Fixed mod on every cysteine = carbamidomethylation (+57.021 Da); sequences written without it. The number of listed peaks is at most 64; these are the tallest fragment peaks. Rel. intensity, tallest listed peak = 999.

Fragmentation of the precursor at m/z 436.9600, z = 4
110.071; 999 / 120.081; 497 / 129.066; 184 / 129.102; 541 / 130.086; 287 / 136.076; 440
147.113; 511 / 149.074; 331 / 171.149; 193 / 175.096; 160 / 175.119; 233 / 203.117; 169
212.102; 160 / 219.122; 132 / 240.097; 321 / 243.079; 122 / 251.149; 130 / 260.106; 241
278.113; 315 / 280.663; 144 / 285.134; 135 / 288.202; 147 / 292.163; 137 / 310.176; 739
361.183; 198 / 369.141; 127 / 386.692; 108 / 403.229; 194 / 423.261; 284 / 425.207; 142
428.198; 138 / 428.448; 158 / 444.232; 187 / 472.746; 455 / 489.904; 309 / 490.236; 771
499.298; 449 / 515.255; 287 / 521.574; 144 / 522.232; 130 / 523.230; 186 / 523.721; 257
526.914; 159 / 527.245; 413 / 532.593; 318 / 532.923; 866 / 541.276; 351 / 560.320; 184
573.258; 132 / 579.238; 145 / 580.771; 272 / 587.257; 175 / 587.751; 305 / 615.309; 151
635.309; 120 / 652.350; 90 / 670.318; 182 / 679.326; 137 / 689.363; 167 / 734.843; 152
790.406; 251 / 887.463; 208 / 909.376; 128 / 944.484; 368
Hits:
1. MQQEFHGPTEHIYK (high, 99%)
PTMs: none | Chemical formula: C78H113N21O23S | Monoisotopic mass: 1743.8039 Da | Precursor error: +4.0 ppm | Backbone bonds with an ion: 11 of 13 | Organism: Homo sapiens | Neutral mass: 1743.811 Da | Stretches of unproven order: M1-Q2, E4-F5
Ions assigned: [(147.113, "y1"), (310.176, "y2"), (423.261, "y3"), (560.320, "y4"), (280.663, "y4++"), (689.363, "y5"), (790.406, "y6"), (887.463, "y7"), (444.232, "y7++"), (944.484, "y8"), (472.746, "y8++"), (541.276, "y9++"), (361.183, "y9+++"), (679.326, "y11++"), (260.106, "b2"), (129.102, "y1-H2O"), (130.086, "y1-NH3"), (292.163, "y2-H2O"), (670.318, "y11-H2O++"), (734.843, "y12-NH3++"), (243.079, "b2-NH3"), (251.149, "internal-HI"), (285.134, "internal-FH"), (110.071, "imm H"), (120.081, "imm F"), (136.076, "imm Y")]

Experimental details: The sample was sourced from Homo sapiens. Digest: trypsin. Fragment ions were generated by HCD.